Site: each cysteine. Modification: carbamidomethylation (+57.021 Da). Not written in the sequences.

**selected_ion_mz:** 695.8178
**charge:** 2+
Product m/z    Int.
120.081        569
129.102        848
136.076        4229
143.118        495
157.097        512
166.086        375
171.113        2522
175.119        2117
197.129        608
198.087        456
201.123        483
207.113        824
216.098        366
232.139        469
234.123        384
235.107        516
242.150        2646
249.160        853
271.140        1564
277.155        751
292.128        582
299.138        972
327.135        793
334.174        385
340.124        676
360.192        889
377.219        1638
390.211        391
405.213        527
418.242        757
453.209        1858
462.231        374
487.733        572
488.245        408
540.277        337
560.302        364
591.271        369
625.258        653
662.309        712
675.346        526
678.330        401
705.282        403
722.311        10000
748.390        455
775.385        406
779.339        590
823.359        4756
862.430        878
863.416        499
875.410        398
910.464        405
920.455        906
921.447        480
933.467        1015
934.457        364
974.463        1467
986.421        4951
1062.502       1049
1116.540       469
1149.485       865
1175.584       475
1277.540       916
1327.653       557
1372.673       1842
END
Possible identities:
  LGAYYTPGDYDR - 99%
Modified residues: none | Molecular formula: C63H87N15O21 | Error: +0.7 ppm | Share of listed intensity explained: 60% | Order not shown by the fragments: G8-D9, Y10-D11
Peak identities:
mz,ion
136.076,imm. Y
143.118,a2
171.113,b2
175.119,y1
207.113,AY-28 internal
235.107,AY internal
242.150,b3
292.128,GAY internal
299.138,YY-28 internal
327.135,YY internal
377.219,a4
405.213,b4
453.209,y3
625.258,y5
705.282,y6-17
722.311,y6
823.359,y7
986.421,y8
1149.485,y9
1277.540,y11

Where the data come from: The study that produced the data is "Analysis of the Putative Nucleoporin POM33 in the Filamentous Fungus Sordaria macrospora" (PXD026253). Biological source: Sordaria macrospora. Recorded for this sample: material: mycelium; medium: biomalt maize medium (BMM), liquid; time: 3 days growth; extract: anti-TagRFP-T pulldown, in-gel tryptic digest. Proteolysis was carried out with trypsin. Instrument: Q Exactive HF. Where isotope peaks gave a fragment's charge, it was converted to its singly charged m/z.